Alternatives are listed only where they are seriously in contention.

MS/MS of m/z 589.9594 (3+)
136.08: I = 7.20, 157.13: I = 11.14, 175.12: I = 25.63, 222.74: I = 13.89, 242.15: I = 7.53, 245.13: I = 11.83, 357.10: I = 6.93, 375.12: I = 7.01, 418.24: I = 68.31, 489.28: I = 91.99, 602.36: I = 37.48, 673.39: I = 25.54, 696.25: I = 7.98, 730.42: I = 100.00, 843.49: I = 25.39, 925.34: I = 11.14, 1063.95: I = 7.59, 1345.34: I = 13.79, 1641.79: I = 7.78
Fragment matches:
y(1) +R 175.12
y(4) +GVS 418.24
y(5) +A 489.28
y(6) +L 602.36
y(7) +A 673.39
y(8) +G 730.42
y(9) +I 843.49
b(4) 375.12
b(7) +YSA 696.25
b(9) +TQ 925.34
y(2)-NH3 245.13
b(4)-H2O 357.10
internal QI 242.15
imm(Y) 136.08
ID: N(deam)GSDYSATQIGALAGVSR [very likely]
Chemical formula: C73H118N22O29 | Explained intensity: 89% | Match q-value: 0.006 | Residues whose order the peaks leave open: N1-D4, Y5-A7, T8-Q9, G15-S17

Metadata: Proteolysis: trypsin. The method of fragmentation was HCD.